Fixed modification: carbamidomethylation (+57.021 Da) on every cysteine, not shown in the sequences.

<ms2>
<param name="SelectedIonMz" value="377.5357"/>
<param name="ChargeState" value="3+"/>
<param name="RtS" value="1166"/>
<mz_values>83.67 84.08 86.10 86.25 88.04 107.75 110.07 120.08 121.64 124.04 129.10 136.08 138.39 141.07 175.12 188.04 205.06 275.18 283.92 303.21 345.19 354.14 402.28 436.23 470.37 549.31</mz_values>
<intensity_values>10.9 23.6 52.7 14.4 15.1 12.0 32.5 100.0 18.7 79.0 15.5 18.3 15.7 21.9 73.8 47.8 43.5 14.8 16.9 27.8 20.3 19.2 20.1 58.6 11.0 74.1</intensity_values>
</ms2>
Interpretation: HSELDFVKR, 95%
Modifications: none
Formula: C50H79N15O15
Calculated mass: 1129.5880 Da
Precursor mass error: -2.4 ppm
Bond coverage: 5 of 8
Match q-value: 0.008
Protein: Structural maintenance of chromosomes protein (ASPBRDRAFT_51403, A0A1L9UVQ4)
Protein positions: 764-772
Organism: Aspergillus brasiliensis
Precursor neutral mass: 1129.585 Da
Peak annotations: 175.12 y1; 303.21 y2; 402.28 y3; 275.18 y4²⁺; 354.14 b3; 84.08 immonium K-NH3; 86.10 immonium L/I; 88.04 immonium D; 110.07 immonium H; 120.08 immonium F

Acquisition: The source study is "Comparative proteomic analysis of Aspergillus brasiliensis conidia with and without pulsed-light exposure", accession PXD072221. organism=Aspergillus brasiliensis CBS 101740. Experimental condition: strain: CBS 101740; material: conidia; treatment: untreated control; dose: 0 J/cm2. Protease for the digest: trypsin. Mass spectrometer: Q Exactive HF.